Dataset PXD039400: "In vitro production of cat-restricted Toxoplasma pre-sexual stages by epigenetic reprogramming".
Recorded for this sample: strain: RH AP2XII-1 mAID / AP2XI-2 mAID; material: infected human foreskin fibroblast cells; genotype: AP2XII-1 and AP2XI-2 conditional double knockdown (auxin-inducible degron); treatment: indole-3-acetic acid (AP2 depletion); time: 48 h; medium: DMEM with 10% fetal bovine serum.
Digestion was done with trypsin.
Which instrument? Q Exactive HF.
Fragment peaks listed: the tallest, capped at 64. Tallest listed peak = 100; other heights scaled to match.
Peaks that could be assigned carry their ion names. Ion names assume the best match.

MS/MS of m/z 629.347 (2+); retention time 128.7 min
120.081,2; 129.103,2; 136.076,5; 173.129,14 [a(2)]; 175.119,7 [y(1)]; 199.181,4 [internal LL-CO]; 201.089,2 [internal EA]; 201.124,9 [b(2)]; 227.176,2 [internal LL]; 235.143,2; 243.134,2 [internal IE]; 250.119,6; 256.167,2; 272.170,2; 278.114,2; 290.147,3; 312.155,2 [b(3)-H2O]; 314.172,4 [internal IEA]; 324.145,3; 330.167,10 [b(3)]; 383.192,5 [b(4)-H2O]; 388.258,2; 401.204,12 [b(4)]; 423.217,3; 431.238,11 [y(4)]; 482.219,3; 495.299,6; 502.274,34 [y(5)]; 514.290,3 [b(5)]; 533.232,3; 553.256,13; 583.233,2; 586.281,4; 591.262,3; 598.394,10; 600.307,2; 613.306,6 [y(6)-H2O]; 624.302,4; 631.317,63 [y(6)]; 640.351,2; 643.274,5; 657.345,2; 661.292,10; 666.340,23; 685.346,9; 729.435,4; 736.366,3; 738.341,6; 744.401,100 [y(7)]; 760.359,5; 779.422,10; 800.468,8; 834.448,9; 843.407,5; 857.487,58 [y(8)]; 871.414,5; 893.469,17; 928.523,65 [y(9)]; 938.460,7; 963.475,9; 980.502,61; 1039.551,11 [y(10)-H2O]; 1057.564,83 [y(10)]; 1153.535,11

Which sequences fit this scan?
SIEALLEAGQAR
Assignment confidence: 0.99
Probably co-isolated: YVWHVWEQVQQDDR (3+, m/z 629.97): y(2) 290.147, y(4) 533.232, b(4) 586.281, y(5) 661.292, b(5) 685.346, y(6) 760.359